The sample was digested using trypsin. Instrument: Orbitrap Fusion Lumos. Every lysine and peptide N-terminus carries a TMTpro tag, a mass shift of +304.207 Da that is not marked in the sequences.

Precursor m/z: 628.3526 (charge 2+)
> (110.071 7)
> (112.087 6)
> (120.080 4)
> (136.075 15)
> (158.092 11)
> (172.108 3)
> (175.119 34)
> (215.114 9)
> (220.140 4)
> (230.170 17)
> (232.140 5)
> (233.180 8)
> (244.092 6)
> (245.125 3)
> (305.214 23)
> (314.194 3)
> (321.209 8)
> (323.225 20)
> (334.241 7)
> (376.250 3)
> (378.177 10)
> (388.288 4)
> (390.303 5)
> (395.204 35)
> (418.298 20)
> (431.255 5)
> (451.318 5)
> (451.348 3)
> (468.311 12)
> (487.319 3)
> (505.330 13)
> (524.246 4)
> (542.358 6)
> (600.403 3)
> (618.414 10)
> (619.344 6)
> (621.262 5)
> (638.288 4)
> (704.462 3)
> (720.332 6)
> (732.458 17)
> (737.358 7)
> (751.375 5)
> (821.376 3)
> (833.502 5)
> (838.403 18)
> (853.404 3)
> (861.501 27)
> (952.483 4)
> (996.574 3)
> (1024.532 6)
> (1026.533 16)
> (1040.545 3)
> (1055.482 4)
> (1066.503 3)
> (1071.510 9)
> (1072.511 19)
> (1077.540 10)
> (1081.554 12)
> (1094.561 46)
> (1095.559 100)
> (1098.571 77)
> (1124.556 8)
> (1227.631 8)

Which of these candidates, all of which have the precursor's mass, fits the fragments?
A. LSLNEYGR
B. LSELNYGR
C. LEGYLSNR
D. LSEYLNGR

LSLNEYGR, listed as A. b and y ions with a match: 12 for A, 8 for B, 3 for C and 6 for D.

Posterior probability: 99%
Ions assigned: Imm-R-NH3 112.087, Imm-Y 136.075, y1-NH3+ 158.092, y1+ 175.119, y2-NH3+ 215.114, y2+ 232.140, cleaved tag 305.214, y3-NH3+ 378.177, a1+ 390.303, y3+ 395.204, b1+ 418.298, b2-H2O+ 487.319, b2+ 505.330, y4+ 524.246, b3-H2O+ 600.403, b3+ 618.414, precursor-H2O++ 619.344, y5-NH3+ 621.262, y5+ 638.288, a4+ 704.462, b4+ 732.458, y6+ 751.375, y7-NH3+ 821.376, a5+ 833.502, y7+ 838.403, b5+ 861.501